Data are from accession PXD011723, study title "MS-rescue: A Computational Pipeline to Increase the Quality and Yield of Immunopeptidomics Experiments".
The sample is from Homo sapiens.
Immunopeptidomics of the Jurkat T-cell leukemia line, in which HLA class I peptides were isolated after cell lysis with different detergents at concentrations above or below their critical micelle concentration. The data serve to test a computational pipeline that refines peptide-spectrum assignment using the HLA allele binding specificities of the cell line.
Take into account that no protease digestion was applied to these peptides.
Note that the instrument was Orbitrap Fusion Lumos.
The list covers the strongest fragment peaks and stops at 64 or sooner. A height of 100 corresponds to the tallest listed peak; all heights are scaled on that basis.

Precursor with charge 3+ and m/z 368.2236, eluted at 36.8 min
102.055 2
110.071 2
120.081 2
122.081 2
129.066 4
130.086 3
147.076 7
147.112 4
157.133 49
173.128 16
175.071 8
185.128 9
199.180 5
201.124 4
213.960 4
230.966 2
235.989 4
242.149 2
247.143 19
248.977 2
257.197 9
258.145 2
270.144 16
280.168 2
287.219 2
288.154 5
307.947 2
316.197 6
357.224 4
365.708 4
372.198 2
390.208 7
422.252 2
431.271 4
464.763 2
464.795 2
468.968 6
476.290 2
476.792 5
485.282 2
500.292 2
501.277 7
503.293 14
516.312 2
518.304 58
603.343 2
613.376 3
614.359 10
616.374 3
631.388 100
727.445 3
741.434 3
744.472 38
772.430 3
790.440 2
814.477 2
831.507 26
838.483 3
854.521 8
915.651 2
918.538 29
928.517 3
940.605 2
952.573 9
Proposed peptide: ALSSIISRQK
Confidence: almost certain
Calculated monoisotopic mass: 1101.6506 Da
Precursor error: -1.5 ppm
Bonds covered: 8 of 9
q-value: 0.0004
Protein: Syntaxin-8 (STX8, Q9UNK0)
Location: 157-166
Observed mass: 1101.649 Da
Residues whose order the peaks leave open: R8-Q9
Annotated peaks: y1 = 147.11, y3 = 431.27, y4 = 518.30, y5 = 631.39, y5++ = 316.20, y6 = 744.47, y7 = 831.51, y8 = 918.54, y9++ = 516.31, b2 = 185.13, y1-NH3 = 130.09, y2-NH3 = 258.15, y4-H2O = 500.29, y4-NH3 = 501.28, y5-H2O = 613.38, y5-NH3 = 614.36, y6-NH3 = 727.45, y7-NH3 = 814.48, a2 = 157.13, int. SS-CO = 147.08, int. LS-CO = 173.13, int. SS = 175.07, int. LS = 201.12, int. LSS-H2O = 270.14, int. LSS = 288.15, int. ISR = 357.22, int. SRQ = 372.20, int. ISRQ = 485.28